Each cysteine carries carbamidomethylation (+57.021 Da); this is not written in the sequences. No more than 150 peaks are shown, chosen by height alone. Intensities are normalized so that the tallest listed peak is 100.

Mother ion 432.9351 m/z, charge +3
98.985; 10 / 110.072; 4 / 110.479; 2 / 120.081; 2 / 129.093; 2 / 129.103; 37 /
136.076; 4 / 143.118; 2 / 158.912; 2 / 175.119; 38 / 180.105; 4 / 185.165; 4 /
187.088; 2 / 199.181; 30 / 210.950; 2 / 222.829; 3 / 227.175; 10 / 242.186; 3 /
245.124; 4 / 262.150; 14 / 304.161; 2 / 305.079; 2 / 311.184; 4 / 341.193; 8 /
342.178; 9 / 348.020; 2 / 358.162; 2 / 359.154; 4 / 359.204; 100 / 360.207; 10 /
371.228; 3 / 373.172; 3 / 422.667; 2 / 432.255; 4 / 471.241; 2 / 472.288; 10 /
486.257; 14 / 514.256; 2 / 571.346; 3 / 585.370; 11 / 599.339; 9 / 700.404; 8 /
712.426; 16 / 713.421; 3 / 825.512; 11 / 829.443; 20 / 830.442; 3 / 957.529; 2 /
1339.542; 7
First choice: LLLKEDLLPSR, 0.99
Chemical formula: C59H105N15O17
Calculated monoisotopic mass: 1295.7813 Da
Precursor error: +1.7 ppm
Residues the ladder does not order: none
Identified fragments: 175.119 = y1; 180.105 = y3++; 199.181 = a2; 227.175 = b2; 242.186 = internal-LK; 245.124 = y2-NH3; 262.150 = y2; 341.193 = y3-H2O; 342.178 = y3-NH3; 358.162 = internal-EDL; 359.204 = y3; 360.207 = y3 isotope; 371.228 = internal-LKE; 373.172 = internal-KED; 471.241 = internal-EDLL; 472.288 = y4; 486.257 = internal-LKED; 585.370 = y5; 700.404 = y6; 712.426 = b6; 825.512 = b7; 829.443 = y7; 830.442 = y7 isotope; 957.529 = y8

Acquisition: The digest was prepared with trypsin. Instrument used: Q Exactive HF. Fragmentation used: HCD.